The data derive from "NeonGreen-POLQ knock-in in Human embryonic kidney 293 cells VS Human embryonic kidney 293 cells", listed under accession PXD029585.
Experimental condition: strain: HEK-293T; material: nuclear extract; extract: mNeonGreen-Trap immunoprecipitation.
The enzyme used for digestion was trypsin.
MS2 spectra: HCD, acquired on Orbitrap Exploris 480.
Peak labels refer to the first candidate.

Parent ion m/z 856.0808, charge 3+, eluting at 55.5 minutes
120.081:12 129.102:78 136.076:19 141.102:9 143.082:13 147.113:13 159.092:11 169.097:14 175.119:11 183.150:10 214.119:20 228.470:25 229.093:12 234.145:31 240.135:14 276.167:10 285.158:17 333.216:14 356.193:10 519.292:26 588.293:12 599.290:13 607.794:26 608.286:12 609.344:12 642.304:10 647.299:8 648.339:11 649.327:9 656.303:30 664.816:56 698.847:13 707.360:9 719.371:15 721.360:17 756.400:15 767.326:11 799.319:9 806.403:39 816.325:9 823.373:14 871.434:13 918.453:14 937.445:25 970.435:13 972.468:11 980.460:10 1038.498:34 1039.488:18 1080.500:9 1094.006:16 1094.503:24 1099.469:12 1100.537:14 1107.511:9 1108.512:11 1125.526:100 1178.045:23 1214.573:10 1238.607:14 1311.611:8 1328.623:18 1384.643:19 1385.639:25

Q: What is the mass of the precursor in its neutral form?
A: The value is 2565.221 Da, the product of (m/z − 1.00728) and 3.

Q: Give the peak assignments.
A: 147.113 (y1 +K), 234.145 (y2 +S), 333.216 (y3 +V), 519.292 (y4 +W), 648.339 (y5 +E), 719.371 (y6 +A), 806.403 (y7 +S), 937.445 (y8 +M), 1038.498 (y9 +T), 1125.526 (y10 +S), 1238.607 (y11 +I), 609.344 (b5), 756.400 (b6 +F), 871.434 (b7 +D), 972.468 (b8 +T), 1100.537 (b9 +Q), 1214.573 (b10 +N), 607.794 (b10²⁺), 1328.623 (b11 +N), 664.816 (b11²⁺), 721.360 (b12²⁺ +I), 129.102 (y1-H2O), 1107.511 (y10-H2O), 1108.512 (y10-NH3), 970.435 (y17-H2O²⁺), 599.290 (b10-NH3²⁺), 1311.611 (b11-NH3), 656.303 (b11-NH3²⁺), 229.093 (int NN), 120.081 (imm. F), 159.092 (imm. W)

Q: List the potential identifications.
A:
  IKETHFDTQNNISTMSAEWVSK, 0.99
Another precursor seems to contribute: AAAAAAGGGYTAMPAPMSVYSHPAHAEQYPGGMAR (4+, m/z 855.15): 143.082 (b2), 175.119 (y1), 214.119 (b3), 285.158 (b4), 356.193 (b5), 588.293 (y6), 1384.643 (y13)